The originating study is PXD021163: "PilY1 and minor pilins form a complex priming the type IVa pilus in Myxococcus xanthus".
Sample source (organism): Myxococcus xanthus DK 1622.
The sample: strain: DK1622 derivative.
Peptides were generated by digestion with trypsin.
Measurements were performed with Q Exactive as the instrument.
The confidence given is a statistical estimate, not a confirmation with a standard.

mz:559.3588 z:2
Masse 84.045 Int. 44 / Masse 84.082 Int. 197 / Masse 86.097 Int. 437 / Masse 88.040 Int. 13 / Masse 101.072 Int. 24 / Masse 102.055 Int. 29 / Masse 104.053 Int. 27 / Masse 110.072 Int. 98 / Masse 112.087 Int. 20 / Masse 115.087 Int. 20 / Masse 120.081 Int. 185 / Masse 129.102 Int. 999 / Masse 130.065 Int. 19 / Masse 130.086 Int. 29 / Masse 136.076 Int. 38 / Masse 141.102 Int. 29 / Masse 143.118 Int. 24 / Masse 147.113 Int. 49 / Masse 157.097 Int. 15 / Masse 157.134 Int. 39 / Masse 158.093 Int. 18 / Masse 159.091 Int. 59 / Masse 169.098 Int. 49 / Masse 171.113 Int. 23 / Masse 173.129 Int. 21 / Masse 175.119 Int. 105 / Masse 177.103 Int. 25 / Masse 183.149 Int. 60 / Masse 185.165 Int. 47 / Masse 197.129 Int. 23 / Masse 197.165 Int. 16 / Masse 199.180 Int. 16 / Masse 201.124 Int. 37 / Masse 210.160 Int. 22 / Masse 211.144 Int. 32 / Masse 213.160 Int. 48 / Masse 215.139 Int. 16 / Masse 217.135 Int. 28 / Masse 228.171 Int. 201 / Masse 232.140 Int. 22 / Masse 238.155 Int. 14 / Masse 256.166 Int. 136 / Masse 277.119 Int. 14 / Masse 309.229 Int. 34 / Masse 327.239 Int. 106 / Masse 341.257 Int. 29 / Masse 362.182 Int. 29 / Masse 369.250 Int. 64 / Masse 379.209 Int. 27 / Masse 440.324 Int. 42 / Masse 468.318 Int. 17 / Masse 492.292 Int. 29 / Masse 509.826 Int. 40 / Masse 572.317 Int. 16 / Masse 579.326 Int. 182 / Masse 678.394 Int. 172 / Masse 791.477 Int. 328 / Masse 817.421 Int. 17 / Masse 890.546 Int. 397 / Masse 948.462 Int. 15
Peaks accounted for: 175.119 (y1); 232.140 (y2); 379.209 (y3); 492.292 (y4); 579.326 (y5); 678.394 (y6); 791.477 (y7); 890.546 (y8); 509.826 (y9++); 228.171 (b2); 327.239 (b3); 440.324 (b4); 158.093 (y1-NH3); 362.182 (y3-NH3); 210.160 (b2-H2O); 211.144 (b2-NH3); 309.229 (b3-H2O); 173.129 (int(SI-CO)); 185.165 (int(VL-CO)); 201.124 (int(SI)); 213.160 (int(VL)); 341.257 (int(KVL)); 84.082 (imm(K-NH3)); 86.097 (imm(L/I)); 112.087 (imm(R-NH3)); 120.081 (imm(F))
Ranked matches:
1. VKVLVSIFGR [0.99]
Chemical formula: C53H92N14O12
Theoretical neutral mass: 1116.7019 Da
Share of listed intensity explained: 57%
Species: Myxococcus xanthus
Order not fixed by the main ion series: none